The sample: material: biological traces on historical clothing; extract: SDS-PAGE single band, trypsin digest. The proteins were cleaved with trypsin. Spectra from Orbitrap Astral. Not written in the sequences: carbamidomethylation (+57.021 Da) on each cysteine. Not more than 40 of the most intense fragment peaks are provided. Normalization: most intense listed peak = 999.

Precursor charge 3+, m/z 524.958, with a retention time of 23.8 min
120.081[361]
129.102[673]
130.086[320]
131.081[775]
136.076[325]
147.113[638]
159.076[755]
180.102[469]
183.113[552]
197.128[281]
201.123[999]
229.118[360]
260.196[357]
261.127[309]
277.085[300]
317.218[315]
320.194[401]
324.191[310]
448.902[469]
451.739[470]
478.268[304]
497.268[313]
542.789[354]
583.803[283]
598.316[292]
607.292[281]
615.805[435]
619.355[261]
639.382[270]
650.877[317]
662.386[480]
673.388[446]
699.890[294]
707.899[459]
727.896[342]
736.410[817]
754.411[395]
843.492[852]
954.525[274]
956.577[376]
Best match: TGNTDKLGLENIGIK 0.99
Modifications: none | Formula: C67H117N19O24 | Calculated mass: 1571.8519 Da | Bonds covered: 9 of 14 | Precursor neutral mass: 1571.852 Da
Fragment assignments:
120.081[361] = unknown
129.102[673] = y1-H2O
130.086[320] = y1-NH3
131.081[775] = a2
136.076[325] = unknown
147.113[638] = y1
159.076[755] = b2
180.102[469] = unknown
183.113[552] = unknown
197.128[281] = unknown
201.123[999] = unknown
229.118[360] = unknown
260.196[357] = y2
261.127[309] = unknown
277.085[300] = unknown
317.218[315] = y3
320.194[401] = unknown
324.191[310] = unknown
448.902[469] = unknown
451.739[470] = unknown
478.268[304] = unknown
497.268[313] = unknown
542.789[354] = unknown
583.803[283] = unknown
598.316[292] = unknown
607.292[281] = unknown
615.805[435] = unknown
619.355[261] = unknown
639.382[270] = unknown
650.877[317] = y12^2+
662.386[480] = unknown
673.388[446] = y6
699.890[294] = unknown
707.899[459] = y13^2+
727.896[342] = y14-NH3^2+
736.410[817] = y14^2+
754.411[395] = unknown
843.492[852] = y8
954.525[274] = unknown
956.577[376] = y9